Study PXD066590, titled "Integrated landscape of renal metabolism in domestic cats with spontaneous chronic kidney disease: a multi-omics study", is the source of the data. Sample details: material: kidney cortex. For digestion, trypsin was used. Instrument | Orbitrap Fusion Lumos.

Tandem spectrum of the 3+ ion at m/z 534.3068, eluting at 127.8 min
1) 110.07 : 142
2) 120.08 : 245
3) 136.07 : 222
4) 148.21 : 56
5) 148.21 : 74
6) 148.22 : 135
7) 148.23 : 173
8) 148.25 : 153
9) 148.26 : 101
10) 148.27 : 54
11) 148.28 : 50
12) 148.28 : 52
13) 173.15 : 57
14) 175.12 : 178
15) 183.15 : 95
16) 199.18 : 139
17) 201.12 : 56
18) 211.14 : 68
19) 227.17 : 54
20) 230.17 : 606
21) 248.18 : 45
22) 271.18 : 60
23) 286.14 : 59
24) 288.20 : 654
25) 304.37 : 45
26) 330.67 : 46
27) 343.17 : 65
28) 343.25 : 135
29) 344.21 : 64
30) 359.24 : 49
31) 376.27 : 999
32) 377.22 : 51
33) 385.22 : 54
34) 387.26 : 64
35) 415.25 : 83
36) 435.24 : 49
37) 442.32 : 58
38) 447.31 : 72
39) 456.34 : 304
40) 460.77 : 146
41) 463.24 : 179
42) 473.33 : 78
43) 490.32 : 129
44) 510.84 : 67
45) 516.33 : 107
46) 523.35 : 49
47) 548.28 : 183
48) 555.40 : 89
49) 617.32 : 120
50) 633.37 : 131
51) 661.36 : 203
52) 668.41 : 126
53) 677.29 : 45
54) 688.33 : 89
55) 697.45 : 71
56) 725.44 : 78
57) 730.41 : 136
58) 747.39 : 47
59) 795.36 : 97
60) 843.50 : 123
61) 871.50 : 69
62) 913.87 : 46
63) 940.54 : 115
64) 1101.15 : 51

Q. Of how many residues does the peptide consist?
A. Number of residues: 13.

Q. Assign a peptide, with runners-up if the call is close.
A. RVEYIPLLEEALR - 99%

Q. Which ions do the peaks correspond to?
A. 175.12 -> y1, 288.20 -> y2, 359.24 -> y3, 617.32 -> y5, 730.41 -> y6, 843.50 -> y7, 940.54 -> y8, 385.22 -> b3, 548.28 -> b4, 661.36 -> b5, 871.50 -> b7, 271.18 -> y2-NH3, 120.08 -> b2-NH3++, 633.37 -> a5, 136.07 -> immonium Y